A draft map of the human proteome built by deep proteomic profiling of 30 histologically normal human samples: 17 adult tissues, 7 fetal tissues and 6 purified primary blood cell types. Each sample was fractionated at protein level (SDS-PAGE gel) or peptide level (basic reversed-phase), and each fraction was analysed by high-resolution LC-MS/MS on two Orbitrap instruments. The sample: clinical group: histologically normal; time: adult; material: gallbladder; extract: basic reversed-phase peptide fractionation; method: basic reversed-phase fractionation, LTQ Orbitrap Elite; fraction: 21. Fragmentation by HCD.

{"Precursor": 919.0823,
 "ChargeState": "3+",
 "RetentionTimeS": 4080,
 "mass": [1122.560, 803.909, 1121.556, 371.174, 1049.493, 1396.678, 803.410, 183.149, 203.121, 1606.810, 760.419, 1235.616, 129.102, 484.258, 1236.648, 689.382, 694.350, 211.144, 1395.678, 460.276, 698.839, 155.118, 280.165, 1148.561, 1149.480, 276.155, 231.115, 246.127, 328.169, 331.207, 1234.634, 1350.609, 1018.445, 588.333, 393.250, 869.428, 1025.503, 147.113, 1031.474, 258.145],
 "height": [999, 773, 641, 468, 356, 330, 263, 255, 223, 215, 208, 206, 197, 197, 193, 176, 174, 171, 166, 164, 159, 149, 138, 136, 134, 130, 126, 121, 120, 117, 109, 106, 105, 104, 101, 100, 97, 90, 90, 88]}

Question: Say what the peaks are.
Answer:
m/z 147.11: y1 +K
m/z 276.16: y2 +E
m/z 460.28: y4 +AL
m/z 588.33: y5 +Q
m/z 689.38: y6 +T
m/z 760.42: y7 +A
m/z 1049.49: y9 +EC[Carbamidomethyl]
m/z 1148.56: y10 +V
m/z 1350.61: y12 +DS
m/z 1018.45: b9
m/z 1149.48: b10 +M
m/z 129.10: y1-H2O
m/z 258.15: y2-H2O
m/z 1031.47: y9-H2O
m/z 328.17: b6-H2O++

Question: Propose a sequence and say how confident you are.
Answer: IKNADMSEEMQQDSVEC[Carbamidomethyl]ATQALEK
Certainty: 99%